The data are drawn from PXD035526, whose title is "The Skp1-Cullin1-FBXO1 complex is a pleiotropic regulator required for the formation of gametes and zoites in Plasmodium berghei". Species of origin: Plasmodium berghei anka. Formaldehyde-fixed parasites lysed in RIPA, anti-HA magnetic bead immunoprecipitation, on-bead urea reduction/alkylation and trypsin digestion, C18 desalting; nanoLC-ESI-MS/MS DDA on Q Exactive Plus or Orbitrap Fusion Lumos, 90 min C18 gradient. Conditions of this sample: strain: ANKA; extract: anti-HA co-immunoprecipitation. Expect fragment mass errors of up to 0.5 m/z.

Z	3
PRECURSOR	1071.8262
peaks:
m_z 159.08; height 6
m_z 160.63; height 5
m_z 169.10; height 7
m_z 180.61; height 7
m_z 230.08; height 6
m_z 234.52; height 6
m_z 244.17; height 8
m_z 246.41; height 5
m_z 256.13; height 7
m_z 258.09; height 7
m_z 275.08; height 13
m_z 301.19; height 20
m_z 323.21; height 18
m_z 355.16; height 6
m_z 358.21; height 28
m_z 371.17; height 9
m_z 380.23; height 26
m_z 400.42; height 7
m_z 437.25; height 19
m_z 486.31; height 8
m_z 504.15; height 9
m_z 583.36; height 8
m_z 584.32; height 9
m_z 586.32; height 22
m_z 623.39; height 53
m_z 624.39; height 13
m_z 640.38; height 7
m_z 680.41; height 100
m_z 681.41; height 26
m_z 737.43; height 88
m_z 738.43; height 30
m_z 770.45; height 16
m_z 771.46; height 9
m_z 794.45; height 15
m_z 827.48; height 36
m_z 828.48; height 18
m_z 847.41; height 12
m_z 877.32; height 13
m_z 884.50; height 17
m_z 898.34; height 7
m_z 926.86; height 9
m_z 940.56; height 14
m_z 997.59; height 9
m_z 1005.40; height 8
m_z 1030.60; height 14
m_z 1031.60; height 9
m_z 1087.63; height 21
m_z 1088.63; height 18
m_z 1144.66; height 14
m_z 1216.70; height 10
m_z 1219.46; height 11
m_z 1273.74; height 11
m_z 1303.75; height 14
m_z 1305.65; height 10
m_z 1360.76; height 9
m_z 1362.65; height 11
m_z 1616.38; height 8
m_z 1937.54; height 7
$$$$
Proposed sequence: not identified
Precursor neutral mass: 3212.457 Da